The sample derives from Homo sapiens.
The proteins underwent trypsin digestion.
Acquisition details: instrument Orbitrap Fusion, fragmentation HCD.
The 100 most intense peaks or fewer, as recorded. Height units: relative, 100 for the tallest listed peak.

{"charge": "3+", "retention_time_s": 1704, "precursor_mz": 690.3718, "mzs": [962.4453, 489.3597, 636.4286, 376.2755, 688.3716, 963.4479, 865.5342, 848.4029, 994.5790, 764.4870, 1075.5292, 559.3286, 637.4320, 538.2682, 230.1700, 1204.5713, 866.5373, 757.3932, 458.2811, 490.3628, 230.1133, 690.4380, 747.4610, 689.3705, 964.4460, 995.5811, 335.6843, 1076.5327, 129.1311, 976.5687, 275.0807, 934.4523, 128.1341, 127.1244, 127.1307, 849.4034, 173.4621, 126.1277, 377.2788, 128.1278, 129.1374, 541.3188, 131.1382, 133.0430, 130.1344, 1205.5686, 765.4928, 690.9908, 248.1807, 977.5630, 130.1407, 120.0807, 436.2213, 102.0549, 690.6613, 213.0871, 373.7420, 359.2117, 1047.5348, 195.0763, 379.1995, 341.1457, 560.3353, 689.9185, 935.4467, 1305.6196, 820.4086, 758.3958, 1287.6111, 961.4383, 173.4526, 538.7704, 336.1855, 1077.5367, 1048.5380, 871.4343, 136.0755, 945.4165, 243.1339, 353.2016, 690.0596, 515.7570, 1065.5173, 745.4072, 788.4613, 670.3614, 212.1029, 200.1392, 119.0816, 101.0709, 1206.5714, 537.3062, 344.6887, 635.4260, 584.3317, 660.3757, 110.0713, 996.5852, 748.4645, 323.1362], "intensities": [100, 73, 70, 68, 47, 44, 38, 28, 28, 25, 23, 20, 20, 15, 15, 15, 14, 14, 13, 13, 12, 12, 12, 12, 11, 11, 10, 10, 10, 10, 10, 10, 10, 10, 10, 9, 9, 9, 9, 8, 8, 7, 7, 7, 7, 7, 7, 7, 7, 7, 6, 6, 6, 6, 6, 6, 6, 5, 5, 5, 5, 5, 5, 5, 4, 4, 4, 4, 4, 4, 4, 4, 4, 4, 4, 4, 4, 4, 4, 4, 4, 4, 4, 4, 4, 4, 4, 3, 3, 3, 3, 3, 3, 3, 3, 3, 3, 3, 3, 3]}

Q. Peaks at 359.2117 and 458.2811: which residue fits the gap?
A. The gap is 99.0694, which matches valine (V), residue mass 99.0684.

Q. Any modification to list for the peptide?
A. Yes, the following: a TMT 6/10/11-plex tag on the N-terminus, carbamidomethylation on C5 and a TMT 6/10/11-plex tag on K13.

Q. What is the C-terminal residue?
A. Lysine (K).

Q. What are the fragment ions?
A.
962.45	b_6+
489.36	y_2+
636.43	y_3+
376.28	y_1+
688.37	b_4+
963.45	b_6+ M+1
865.53	y_5+
848.40	b_5+
994.58	y_6+
764.49	y_4+
1075.53	b_7+
559.33	b_3+
637.43	y_3+ M+1
230.17	cleaved tag
1204.57	b_8+
866.54	y_5+ M+1
458.28	b_2+
490.36	y_2+ M+1
230.11	int TQ
747.46	y_4-NH3+
689.37	b_4+ M+1
964.45	b_6+ M+2
995.58	y_6+ M+1
1076.53	b_7+ M+1
129.13	reporter ion
976.57	y_6-H2O+
275.08	int C(cam)N
934.45	a_6+
128.13	reporter ion
127.12	reporter ion
127.13	reporter ion
849.40	b_5+ M+1
126.13	reporter ion
377.28	y_1+ M+1
128.13	reporter ion
129.14	reporter ion
541.32	b_3-H2O+
131.14	reporter ion
133.04	Imm-C(cam)
130.13	reporter ion
1205.57	b_8+ M+1
765.49	y_4+ M+1
130.14	reporter ion
120.08	Imm-F
102.05	Imm-E
359.21	b_1+
1047.53	a_7+
560.34	b_3+ M+1
1305.62	b_9+
820.41	a_5+
1287.61	b_9-H2O+
1077.54	b_7+ M+2
1048.54	a_7+ M+1
945.42	b_6-NH3+
243.13	int IE
670.36	b_4-H2O+
212.10	int TQ-H2O
101.07	Imm-Q
1206.57	b_8+ M+2
660.38	a_4+
996.59	y_6+ M+2
748.46	y_4-NH3+ M+1

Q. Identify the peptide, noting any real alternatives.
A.
1. (tmt)-EVTEC(cam)NIETQFLK(tmt): high

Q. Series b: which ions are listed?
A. b1, b2, b3, b4, b5, b6, b7, b8 and b9.

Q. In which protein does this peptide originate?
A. Orphan sodium- and chloride-dependent neurotransmitter transporter NTT5 (SLC6A16, Q9GZN6), residues 460 to 472.

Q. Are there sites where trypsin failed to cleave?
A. None were missed.